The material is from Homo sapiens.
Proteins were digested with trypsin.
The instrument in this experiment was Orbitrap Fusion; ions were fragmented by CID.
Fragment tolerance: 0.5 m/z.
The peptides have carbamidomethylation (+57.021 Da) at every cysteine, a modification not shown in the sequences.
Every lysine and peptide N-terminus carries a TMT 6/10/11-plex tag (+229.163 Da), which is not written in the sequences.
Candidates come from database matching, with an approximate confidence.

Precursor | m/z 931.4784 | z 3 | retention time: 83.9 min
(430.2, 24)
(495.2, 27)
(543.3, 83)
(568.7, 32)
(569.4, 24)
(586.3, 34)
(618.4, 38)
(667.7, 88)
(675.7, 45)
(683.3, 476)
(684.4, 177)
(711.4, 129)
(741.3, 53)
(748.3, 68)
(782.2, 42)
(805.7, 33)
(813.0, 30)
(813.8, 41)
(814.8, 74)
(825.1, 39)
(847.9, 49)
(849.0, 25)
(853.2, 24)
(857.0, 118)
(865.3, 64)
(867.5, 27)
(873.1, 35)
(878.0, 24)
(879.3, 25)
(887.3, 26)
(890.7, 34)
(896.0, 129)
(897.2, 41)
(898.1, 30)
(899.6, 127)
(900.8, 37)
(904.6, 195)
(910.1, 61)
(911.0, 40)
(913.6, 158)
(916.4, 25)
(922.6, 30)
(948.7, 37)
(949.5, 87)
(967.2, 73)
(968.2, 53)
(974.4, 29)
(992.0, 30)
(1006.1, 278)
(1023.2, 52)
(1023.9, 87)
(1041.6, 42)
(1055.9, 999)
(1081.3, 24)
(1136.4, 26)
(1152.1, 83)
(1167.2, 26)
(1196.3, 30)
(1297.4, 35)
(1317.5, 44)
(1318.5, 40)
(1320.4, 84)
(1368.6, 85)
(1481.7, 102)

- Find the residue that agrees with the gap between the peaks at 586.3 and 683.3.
  The peaks are 97.0 apart, matching proline (P) with residue mass 97.1.

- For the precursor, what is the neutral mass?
  2791.413 Da, the result of (m/z minus 1.00728) times 3.

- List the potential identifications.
  #1 KEM[Oxidation]SADVVCMSLANVPPGEQR (99%)

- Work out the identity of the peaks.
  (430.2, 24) [?]
(495.2, 27) [?]
(543.3, 83) [?]
(568.7, 32) [?]
(569.4, 24) [?]
(586.3, 34) [y5+]
(618.4, 38) [b7++]
(667.7, 88) [b8++]
(675.7, 45) [?]
(683.3, 476) [y6+]
(684.4, 177) [y6+ iso1]
(711.4, 129) [?]
(741.3, 53) [?]
(748.3, 68) [?]
(782.2, 42) [?]
(805.7, 33) [?]
(813.0, 30) [?]
(813.8, 41) [?]
(814.8, 74) [?]
(825.1, 39) [?]
(847.9, 49) [?]
(849.0, 25) [?]
(853.2, 24) [?]
(857.0, 118) [b11++]
(865.3, 64) [?]
(867.5, 27) [?]
(873.1, 35) [?]
(878.0, 24) [?]
(879.3, 25) [?]
(887.3, 26) [?]
(890.7, 34) [?]
(896.0, 129) [?]
(897.2, 41) [?]
(898.1, 30) [?]
(899.6, 127) [?]
(900.8, 37) [?]
(904.6, 195) [b12-H2O++]
(910.1, 61) [?]
(911.0, 40) [?]
(913.6, 158) [b12++]
(916.4, 25) [?]
(922.6, 30) [?]
(948.7, 37) [?]
(949.5, 87) [?]
(967.2, 73) [?]
(968.2, 53) [?]
(974.4, 29) [?]
(992.0, 30) [?]
(1006.1, 278) [b14++]
(1023.2, 52) [?]
(1023.9, 87) [?]
(1041.6, 42) [?]
(1055.9, 999) [b15++]
(1081.3, 24) [?]
(1136.4, 26) [?]
(1152.1, 83) [?]
(1167.2, 26) [?]
(1196.3, 30) [?]
(1297.4, 35) [?]
(1317.5, 44) [?]
(1318.5, 40) [?]
(1320.4, 84) [?]
(1368.6, 85) [?]
(1481.7, 102) [?]

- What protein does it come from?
  Splicing factor 3B subunit 3 (SF3B3, Q15393), residues 581 to 601.

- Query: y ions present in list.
  y5 and y6.